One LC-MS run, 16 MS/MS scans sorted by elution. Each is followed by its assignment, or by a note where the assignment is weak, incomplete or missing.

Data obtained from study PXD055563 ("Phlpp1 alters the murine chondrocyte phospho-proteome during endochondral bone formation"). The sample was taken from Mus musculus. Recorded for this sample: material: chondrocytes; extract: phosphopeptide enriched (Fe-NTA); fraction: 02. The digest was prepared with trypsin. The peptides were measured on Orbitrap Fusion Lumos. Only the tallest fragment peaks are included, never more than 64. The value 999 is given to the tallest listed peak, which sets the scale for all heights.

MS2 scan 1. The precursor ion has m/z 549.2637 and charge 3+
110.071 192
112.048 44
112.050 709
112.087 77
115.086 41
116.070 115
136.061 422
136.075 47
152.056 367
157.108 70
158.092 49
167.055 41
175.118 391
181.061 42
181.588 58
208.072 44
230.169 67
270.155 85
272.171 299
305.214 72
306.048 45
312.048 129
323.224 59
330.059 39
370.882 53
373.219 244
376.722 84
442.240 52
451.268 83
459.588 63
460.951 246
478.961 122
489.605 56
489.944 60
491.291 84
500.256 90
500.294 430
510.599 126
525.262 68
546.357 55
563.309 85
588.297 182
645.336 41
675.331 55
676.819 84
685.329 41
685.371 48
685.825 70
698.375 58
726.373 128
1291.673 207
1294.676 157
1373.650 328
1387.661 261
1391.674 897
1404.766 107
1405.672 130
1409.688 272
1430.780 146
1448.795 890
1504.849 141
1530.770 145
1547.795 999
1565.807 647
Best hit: [+304.2071]-GGSGYHSRS[+79.9663]PTR
Posterior probability: 0.85
Other candidates: none
Matched intensity: 15%
Labelled peaks: 110.071 = immonium H; 112.087 = immonium R-17; 136.075 = immonium Y; 157.108 = y1-18; 158.092 = y1-17; 175.118 = y1; 305.214 = tag ion; 373.219 = y3; 442.240 = y4-98; 563.309 = b4; 588.297 = b9-98^2+; 685.371 = y6-98; 698.375 = a5; 726.373 = b5

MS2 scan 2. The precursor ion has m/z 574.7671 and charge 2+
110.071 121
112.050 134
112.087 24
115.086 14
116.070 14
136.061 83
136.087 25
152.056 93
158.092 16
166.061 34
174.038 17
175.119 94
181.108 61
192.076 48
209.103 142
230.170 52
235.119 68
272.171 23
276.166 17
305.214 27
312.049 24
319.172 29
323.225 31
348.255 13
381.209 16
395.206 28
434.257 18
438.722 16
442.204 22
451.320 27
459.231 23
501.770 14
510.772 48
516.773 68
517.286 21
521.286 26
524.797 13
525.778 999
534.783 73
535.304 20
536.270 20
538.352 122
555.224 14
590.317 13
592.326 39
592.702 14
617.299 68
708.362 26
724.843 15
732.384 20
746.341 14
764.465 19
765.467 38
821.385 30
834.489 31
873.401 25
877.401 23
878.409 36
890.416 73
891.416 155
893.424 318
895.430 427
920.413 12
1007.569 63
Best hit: [+304.2071]-ESAAS[+79.9663]GSR
Posterior probability: 0.98
Other candidates: none
Matched intensity: 33%; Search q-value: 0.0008
Labelled peaks: 112.087 = immonium R-17; 158.092 = y1-17; 175.119 = y1; 305.214 = tag ion; 319.172 = y3; 434.257 = b1; 459.231 = y5-98; 521.286 = b2; 525.778 = parent-98^2+; 592.326 = b3; 617.299 = y7-98; 732.384 = b5-98

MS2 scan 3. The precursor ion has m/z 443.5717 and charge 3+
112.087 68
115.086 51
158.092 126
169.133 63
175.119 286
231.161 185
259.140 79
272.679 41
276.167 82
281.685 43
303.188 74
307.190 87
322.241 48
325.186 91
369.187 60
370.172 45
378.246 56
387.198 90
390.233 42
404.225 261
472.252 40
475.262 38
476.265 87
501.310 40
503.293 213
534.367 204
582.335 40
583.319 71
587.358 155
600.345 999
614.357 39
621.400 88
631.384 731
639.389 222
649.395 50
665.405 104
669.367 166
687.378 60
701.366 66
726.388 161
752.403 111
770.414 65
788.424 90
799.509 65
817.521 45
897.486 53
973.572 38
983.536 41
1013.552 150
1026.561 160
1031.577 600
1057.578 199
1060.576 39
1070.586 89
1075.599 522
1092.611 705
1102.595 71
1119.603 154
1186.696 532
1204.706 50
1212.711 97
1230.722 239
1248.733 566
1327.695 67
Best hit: [+304.2071]-RTS[+79.9663]PVQTR
Posterior probability: 0.70
Other candidates: [+304.2071]-RT[+79.9663]SPVQTR - 0.30
The peaks do not settle the modification site.
Labelled peaks (best match): 112.087 = immonium R-17; 158.092 = y1-17; 175.119 = y1; 231.161 = b1^2+; 259.140 = y2-17; 272.679 = b2-18^2+; 276.167 = y2; 281.685 = b2^2+; 325.186 = int(PVQ); 387.198 = y3-17; 404.225 = y3; 503.293 = y4; 534.367 = a2; 582.335 = y5-18; 583.319 = y5-17; 600.345 = y5; 631.384 = b3-98; 669.367 = y6-98; 701.366 = a3; 770.414 = y7-98

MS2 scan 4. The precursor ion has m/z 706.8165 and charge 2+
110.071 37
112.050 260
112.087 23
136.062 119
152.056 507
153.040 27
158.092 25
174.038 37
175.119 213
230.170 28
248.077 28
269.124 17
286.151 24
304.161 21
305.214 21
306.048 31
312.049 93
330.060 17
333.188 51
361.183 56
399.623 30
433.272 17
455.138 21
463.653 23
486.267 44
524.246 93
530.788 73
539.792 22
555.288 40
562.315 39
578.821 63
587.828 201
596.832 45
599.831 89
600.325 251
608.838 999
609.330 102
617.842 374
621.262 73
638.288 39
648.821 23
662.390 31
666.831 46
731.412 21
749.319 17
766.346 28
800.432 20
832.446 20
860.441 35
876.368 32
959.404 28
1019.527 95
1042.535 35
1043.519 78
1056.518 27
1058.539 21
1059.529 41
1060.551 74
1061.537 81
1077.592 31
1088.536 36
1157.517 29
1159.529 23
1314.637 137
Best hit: [+304.2071]-SNRS[+79.9663]S[+79.9663]IER
Posterior probability: 0.85
Other candidates: none
Matched intensity: 8%; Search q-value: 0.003
Labelled peaks: 112.087 = immonium R-17; 158.092 = y1-17; 175.119 = y1; 286.151 = y2-18; 304.161 = y2; 305.214 = tag ion; 486.267 = y4-98; 662.390 = b3; 731.412 = b4-98

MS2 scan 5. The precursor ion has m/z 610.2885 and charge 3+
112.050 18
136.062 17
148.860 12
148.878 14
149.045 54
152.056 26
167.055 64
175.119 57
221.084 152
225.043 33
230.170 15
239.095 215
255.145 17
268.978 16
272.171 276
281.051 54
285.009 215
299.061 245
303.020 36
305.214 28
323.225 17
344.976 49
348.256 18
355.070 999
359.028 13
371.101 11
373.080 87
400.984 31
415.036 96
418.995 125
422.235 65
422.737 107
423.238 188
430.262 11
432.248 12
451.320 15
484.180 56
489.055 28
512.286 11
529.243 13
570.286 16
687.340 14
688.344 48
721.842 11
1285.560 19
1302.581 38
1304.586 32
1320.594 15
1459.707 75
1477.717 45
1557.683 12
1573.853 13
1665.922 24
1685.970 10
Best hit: [+304.2071]-SRS[+79.9663]LDQENQDPR
Posterior probability: 0.45
Other candidates: [+304.2071]-S[+79.9663]RSLDQENQDPR - 0.45
The peaks do not settle the modification site.
Labelled peaks (best match): 175.119 = y1; 255.145 = y2-17; 272.171 = y2; 305.214 = tag ion; 423.238 = b5-98^2+; 687.340 = a3; 721.842 = b9^2+; 1459.707 = b10-98; 1557.683 = b10

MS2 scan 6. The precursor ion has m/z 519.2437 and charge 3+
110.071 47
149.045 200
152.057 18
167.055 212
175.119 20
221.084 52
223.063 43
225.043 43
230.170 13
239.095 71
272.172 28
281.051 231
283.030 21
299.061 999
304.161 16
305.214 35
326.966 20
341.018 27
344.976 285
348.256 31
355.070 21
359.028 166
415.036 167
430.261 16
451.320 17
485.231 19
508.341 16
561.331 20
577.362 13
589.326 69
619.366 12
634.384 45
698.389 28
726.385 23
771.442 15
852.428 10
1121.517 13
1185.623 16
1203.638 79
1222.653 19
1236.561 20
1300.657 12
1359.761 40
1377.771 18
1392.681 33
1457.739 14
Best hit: [+304.2071]-S[+79.9663]GSAHGS[+79.9663]GK[+304.2071]
Posterior probability: 0.50
Other candidates: [+304.2071]-SGS[+79.9663]AHGS[+79.9663]GK[+304.2071] - 0.40
The peaks do not settle the modification site.
Labelled peaks (best match): 110.071 = immonium H; 305.214 = tag ion; 451.320 = y1; 508.341 = y2; 577.362 = y3-98; 589.326 = b4-98; 634.384 = y4-98; 726.385 = b5-98; 771.442 = y5-98

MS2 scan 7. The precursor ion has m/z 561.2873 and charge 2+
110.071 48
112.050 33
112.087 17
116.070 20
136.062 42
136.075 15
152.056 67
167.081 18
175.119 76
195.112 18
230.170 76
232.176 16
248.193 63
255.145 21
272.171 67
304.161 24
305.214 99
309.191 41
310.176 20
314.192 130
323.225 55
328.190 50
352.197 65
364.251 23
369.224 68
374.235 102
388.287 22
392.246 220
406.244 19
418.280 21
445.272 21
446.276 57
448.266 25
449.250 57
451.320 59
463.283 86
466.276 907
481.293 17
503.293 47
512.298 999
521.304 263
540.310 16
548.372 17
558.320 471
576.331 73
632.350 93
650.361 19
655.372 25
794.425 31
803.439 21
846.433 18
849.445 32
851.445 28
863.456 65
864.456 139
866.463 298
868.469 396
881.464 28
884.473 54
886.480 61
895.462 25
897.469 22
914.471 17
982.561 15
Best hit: [+304.2071]-SPS[+79.9663]PPPR
Posterior probability: 0.98
Other candidates: none
Matched intensity: 54%; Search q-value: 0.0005
Labelled peaks: 112.087 = immonium R-17; 175.119 = y1; 195.112 = int(PP); 255.145 = y2-17; 272.171 = y2; 305.214 = tag ion; 352.197 = y3-17; 364.251 = a1; 369.224 = y3; 392.246 = b1; 448.266 = y4-18; 449.250 = y4-17; 466.276 = y4; 512.298 = parent-98^2+; 558.320 = b3-98; 632.350 = y6-98; 655.372 = b4-98

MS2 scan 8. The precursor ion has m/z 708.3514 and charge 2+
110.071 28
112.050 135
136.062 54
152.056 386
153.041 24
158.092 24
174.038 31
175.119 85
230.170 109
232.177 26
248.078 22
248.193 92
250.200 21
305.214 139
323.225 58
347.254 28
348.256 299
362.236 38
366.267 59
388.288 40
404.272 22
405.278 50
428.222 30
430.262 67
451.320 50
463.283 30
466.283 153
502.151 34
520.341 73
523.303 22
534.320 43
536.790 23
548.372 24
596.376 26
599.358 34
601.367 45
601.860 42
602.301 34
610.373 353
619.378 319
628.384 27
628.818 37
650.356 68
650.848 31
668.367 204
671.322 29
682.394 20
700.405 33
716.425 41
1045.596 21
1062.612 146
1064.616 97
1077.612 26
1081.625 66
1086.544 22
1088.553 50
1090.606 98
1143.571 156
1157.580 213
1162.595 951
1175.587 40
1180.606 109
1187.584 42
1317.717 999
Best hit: [+304.2071]-GTALS[+79.9663]NGQGAR
Posterior probability: 0.90
Other candidates: none
Matched intensity: 7%; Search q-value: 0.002
Labelled peaks: 158.092 = y1-17; 175.119 = y1; 305.214 = tag ion; 362.236 = b1; 428.222 = y9-98^2+; 463.283 = b2; 534.320 = b3; 602.301 = y6; 671.322 = y7-98; 716.425 = b5-98

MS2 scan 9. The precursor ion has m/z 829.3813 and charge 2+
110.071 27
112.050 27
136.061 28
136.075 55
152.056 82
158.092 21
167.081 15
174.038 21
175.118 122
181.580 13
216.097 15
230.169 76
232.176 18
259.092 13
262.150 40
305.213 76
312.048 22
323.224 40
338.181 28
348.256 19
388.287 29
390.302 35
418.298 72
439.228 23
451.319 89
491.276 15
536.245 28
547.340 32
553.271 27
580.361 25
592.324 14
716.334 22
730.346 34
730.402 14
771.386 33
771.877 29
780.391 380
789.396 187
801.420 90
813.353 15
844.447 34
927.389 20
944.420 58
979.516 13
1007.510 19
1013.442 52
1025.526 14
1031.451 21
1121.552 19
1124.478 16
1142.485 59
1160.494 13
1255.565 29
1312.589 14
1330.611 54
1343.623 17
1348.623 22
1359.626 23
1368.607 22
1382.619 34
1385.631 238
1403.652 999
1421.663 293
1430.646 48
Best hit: [+304.2071]-LES[+79.9663]NNYNTYR
Posterior probability: 0.99
Other candidates: none
Matched intensity: 30%; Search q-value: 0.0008
Labelled peaks: 136.075 = immonium Y; 158.092 = y1-17; 175.118 = y1; 305.213 = tag ion; 338.181 = y2; 390.302 = a1; 418.298 = b1; 439.228 = y3; 536.245 = y4-17; 547.340 = b2; 553.271 = y4; 716.334 = y5; 730.402 = b4-98; 780.391 = parent-98^2+; 813.353 = y6-17; 844.447 = b5-98; 927.389 = y7-17; 944.420 = y7; 1007.510 = b6-98; 1013.442 = y8-98; 1121.552 = b7-98; 1142.485 = y9-98

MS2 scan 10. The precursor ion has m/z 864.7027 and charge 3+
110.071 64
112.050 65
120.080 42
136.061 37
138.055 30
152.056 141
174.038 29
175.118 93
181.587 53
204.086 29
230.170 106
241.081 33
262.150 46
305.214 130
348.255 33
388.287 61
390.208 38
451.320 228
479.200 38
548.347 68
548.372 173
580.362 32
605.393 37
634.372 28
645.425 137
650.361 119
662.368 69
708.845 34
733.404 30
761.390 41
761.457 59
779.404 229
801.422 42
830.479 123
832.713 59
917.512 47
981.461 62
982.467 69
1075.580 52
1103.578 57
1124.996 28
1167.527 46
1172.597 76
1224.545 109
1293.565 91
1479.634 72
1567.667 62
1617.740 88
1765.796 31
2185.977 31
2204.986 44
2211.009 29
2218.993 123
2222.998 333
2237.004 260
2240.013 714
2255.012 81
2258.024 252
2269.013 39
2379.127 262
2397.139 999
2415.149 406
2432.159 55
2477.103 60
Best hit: [+304.2071]-SRVNSS[+79.9663]GES[+79.9663]GGESDEFLQSR
Posterior probability: 0.50
Other candidates: [+304.2071]-SRVNS[+79.9663]SGES[+79.9663]GGESDEFLQSR - 0.45
The peaks do not settle the modification site.
Labelled peaks (best match): 120.080 = immonium F; 175.118 = y1; 262.150 = y2; 305.214 = tag ion; 390.208 = y3; 548.347 = b2; 650.361 = y5; 761.390 = y6-18; 761.457 = b4; 779.404 = y6; 830.479 = b5-18; 917.512 = b6-98; 981.461 = y8; 982.467 = y8 M+1; 1103.578 = b8-98; 1167.527 = y10; 1224.545 = y11; 1293.565 = y12-98; 1479.634 = y14-98

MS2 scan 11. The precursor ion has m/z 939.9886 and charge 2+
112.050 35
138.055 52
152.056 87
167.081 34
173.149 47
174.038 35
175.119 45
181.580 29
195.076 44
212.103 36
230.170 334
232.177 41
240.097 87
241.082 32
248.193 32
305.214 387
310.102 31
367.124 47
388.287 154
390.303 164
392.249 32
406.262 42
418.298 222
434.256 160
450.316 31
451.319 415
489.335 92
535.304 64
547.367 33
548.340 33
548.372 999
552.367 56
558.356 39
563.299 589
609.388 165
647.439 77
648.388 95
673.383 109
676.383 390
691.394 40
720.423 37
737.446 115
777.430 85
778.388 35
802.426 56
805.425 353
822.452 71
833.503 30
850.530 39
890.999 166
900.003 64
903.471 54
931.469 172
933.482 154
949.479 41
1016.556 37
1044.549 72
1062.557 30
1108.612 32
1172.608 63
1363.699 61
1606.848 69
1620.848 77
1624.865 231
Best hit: [+304.2071]-IAS[+79.9663]DEEIQGTK[+304.2071]
Posterior probability: 0.99
Other candidates: none
Matched intensity: 33%
Labelled peaks: 305.214 = tag ion; 390.303 = a1; 418.298 = b1; 451.319 = y1; 489.335 = b2; 552.367 = y2; 558.356 = b3-98; 609.388 = y3; 673.383 = b4-98; 720.423 = y4-17; 737.446 = y4; 802.426 = b5-98; 833.503 = y5-17; 850.530 = y5; 890.999 = parent-98^2+; 931.469 = parent-17^2+; 1044.549 = b7-98; 1108.612 = y7; 1172.608 = b8-98; 1363.699 = y10-98

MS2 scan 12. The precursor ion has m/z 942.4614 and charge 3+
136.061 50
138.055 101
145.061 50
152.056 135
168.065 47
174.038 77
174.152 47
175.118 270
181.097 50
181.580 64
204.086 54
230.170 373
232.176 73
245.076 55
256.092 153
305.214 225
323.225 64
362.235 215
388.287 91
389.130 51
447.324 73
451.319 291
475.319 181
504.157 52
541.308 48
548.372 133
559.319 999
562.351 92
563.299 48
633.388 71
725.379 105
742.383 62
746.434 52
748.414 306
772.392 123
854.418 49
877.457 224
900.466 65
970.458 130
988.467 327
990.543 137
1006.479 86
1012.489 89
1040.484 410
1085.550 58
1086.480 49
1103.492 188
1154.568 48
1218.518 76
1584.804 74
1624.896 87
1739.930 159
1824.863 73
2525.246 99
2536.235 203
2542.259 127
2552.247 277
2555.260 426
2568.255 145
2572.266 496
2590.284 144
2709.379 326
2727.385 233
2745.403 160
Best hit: [+304.2071]-GISADEISK[+304.2071]DDSEGSS[+79.9663]PSSLR
Posterior probability: 0.85
Other candidates: [+304.2071]-GISADEISK[+304.2071]DDSEGS[+79.9663]SPSSLR - 0.10
The peaks do not settle the modification site.
Matched intensity: 40%
Labelled peaks (best match): 175.118 = y1; 305.214 = tag ion; 362.235 = b1; 389.130 = int(DSEG); 447.324 = a2; 475.319 = b2; 541.308 = y5-18; 559.319 = y5; 562.351 = b3; 633.388 = b4; 746.434 = b9-18^2+; 748.414 = b5; 772.392 = y8-98; 877.457 = b6; 988.467 = y10-98; 990.543 = b7; 1103.492 = y11-98; 1218.518 = y12-98; 1624.896 = b10; 1739.930 = b11

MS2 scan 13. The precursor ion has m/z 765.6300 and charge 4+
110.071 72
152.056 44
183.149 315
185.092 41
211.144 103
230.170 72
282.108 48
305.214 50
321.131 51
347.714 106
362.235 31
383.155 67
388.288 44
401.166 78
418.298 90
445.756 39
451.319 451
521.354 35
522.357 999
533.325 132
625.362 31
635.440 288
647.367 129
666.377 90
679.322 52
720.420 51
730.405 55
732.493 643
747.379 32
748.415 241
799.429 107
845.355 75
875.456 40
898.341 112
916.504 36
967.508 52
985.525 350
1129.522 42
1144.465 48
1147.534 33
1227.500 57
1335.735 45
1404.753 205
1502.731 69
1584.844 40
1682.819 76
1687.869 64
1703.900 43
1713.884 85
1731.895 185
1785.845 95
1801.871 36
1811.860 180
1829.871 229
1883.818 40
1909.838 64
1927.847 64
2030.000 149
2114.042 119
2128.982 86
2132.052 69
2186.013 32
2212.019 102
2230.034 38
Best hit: [+304.2071]-LDNTPAS[+79.9663]PPRS[+79.9663]PTEPSDTPIAK[+304.2071]
Posterior probability: 0.50
Other candidates: [+304.2071]-LDNTPAS[+79.9663]PPRSPT[+79.9663]EPSDTPIAK[+304.2071] - 0.20; [+304.2071]-LDNTPAS[+79.9663]PPRSPTEPS[+79.9663]DTPIAK[+304.2071] - 0.15; [+304.2071]-LDNTPAS[+79.9663]PPRSPTEPSDT[+79.9663]PIAK[+304.2071] - 0.10
The peaks do not settle the modification site.
Labelled peaks (best match): 183.149 = int(PI-28); 185.092 = int(PS); 211.144 = int(PI); 305.214 = tag ion; 401.166 = int(PSDT); 418.298 = b1; 451.319 = y1; 522.357 = y2; 533.325 = b2; 635.440 = y3; 647.367 = b3; 720.420 = a4; 730.405 = y11^2+; 732.493 = y4; 748.415 = b4; 916.504 = b6; 985.525 = b7-98; 1147.534 = y18-18^2+; 1335.735 = b10-98; 1502.731 = b11-98; 1829.871 = b14-98; 1909.838 = b14-18; 1927.847 = b14; 2128.982 = b17-98; 2230.034 = b18-98

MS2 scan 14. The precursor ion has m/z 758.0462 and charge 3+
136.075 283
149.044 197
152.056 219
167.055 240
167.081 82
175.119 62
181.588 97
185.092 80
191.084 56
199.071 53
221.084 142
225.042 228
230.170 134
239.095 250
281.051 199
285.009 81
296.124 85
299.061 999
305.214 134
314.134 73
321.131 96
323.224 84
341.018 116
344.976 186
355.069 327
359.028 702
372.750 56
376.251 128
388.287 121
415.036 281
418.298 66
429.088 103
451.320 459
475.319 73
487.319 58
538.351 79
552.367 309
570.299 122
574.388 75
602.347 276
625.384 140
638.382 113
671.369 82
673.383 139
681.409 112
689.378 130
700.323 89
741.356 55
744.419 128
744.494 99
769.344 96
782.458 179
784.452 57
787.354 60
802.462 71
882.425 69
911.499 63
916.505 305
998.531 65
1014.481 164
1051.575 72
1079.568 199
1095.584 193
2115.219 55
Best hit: [+304.2071]-S[+79.9663]LDSINYPSETETK[+304.2071]
Posterior probability: 0.98
Other candidates: none
Matched intensity: 34%; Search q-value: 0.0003
Labelled peaks: 136.075 = immonium Y; 296.124 = int(PSE-18); 305.214 = tag ion; 314.134 = int(PSE); 451.320 = y1; 487.319 = b2-98; 552.367 = y2; 602.347 = b3-98; 681.409 = y3; 689.378 = b4-98; 700.323 = b3; 769.344 = b4-18; 782.458 = y4; 787.354 = b4; 802.462 = b5-98; 882.425 = b5-18; 911.499 = y5; 916.505 = b6-98; 998.531 = y6; 1014.481 = b6; 1079.568 = b7-98; 1095.584 = y7

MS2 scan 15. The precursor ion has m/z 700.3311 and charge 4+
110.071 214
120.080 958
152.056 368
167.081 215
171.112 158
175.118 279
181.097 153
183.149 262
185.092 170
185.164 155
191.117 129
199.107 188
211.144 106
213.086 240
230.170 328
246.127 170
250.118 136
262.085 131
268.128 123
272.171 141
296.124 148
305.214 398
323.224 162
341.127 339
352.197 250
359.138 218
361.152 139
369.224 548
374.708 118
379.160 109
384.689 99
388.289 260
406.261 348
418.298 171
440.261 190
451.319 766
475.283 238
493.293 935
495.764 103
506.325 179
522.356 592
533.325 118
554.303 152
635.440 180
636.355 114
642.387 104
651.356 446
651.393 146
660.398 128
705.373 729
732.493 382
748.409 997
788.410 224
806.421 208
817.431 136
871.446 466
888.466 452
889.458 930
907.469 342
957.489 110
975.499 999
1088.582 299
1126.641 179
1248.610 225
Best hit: [+304.2071]-TSPDTTFAEPTC[+57.0215]LSAS[+79.9663]PPNAPPR
Posterior probability: 0.99
Other candidates: none
Matched intensity: 66%
Labelled peaks: 120.080 = immonium F; 167.081 = int(SP-18); 171.112 = int(PT-28); 175.118 = y1; 181.097 = int(PT-18); 185.092 = int(SP); 199.107 = int(PT); 213.086 = int(PD); 262.085 = int(TC[+57.0215]); 272.171 = y2; 305.214 = tag ion; 341.127 = int(PTC[+57.0215]-18); 352.197 = y3-17; 359.138 = int(PTC[+57.0215]); 361.152 = int(C[+57.0215]LS); 369.224 = y3; 374.708 = y7^2+; 406.261 = b1; 440.261 = y4; 475.283 = b2-18; 493.293 = b2; 554.303 = y5; 651.356 = y6; 705.373 = b4; 748.409 = y7; 788.410 = b5-18; 806.421 = b5; 817.431 = y8-98; 888.466 = y9-98; 889.458 = b6-18; 907.469 = b6; 975.499 = y10-98; 1088.582 = y11-98; 1248.610 = y12-98

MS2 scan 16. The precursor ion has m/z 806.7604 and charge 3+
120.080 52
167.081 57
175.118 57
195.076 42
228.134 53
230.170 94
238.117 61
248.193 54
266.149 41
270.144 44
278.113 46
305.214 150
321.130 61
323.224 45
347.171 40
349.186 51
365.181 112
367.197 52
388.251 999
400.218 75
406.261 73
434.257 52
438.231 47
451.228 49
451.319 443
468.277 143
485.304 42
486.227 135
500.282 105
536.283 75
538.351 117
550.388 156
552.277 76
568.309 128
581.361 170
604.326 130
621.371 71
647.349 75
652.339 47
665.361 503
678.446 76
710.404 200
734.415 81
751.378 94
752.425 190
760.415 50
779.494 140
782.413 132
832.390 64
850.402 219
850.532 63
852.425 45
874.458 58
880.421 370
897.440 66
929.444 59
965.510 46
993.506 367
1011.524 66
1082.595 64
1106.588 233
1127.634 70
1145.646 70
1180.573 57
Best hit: [+304.2071]-ETSEELLPS[+79.9663]PTATQVK[+304.2071]
Posterior probability: 0.85
Other candidates: [+304.2071]-ETSEELLPSPT[+79.9663]ATQVK[+304.2071] - 0.10
The peaks do not settle the modification site.
Matched intensity: 33%; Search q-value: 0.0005
Labelled peaks (best match): 270.144 = int(PTA); 305.214 = tag ion; 400.218 = int(ATQV); 406.261 = a1; 434.257 = b1; 451.319 = y1; 550.388 = y2; 604.326 = b3-18; 678.446 = y3; 751.378 = b4; 779.494 = y4; 850.532 = y5; 852.425 = a5; 880.421 = b5; 965.510 = a6; 993.506 = b6; 1106.588 = b7